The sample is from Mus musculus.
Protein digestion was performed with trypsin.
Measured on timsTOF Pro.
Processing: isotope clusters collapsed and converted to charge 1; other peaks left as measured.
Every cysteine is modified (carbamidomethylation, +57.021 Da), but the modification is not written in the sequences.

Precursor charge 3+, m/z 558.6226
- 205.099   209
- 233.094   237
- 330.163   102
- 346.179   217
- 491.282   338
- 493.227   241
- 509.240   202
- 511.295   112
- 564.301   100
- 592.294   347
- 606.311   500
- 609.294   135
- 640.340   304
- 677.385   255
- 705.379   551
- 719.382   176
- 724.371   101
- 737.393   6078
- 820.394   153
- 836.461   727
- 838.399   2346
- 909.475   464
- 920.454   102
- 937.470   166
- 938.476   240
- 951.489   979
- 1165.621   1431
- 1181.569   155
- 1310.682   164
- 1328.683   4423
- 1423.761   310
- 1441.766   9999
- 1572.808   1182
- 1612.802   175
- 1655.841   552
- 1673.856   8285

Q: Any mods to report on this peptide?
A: Affirmative: hydroxyisobutyrylation on K5.

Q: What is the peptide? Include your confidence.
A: {"TMIYK[hydroxyisobutyryl]DVPENLHK": "fairly high"}

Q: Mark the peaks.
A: 511.295: y_4, 640.340: y_5 +E, 737.393: y_6 +P, 836.461: y_7 +V, 951.489: y_8 +D, 1165.621: y_9 +K[hydroxyisobutyryl], 1328.683: y_10 +Y, 1441.766: y_11 +I, 1572.808: y_12 +M, 233.094: b_2 +TM, 346.179: b_3 +I, 509.240: b_4 +Y, 838.399: b_6 +K[hydroxyisobutyryl]D, 937.470: b_7 +V, 719.382: y_6-H2O, 1310.682: y_10-H2O, 1423.761: y_11-H2O, 820.394: b_6-H2O, 205.099: a_2, 909.475: a_7, 1673.856: precursor, 330.163: int. K[hydroxyisobutyryl]D, 491.282: int. IYK[hydroxyisobutyryl], 493.227: int. YK[hydroxyisobutyryl]D, 592.294: int. YK[hydroxyisobutyryl]DV, 606.311: int. IYK[hydroxyisobutyryl]D

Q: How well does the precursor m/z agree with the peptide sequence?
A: Against the calculated m/z of 558.6238, the error is -2.1 ppm.

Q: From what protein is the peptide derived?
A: Endoribonuclease LACTB2 (Lactb2, Q99KR3), residues 243 to 255.

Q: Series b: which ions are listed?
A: b2, b3, b4, b6 and b7.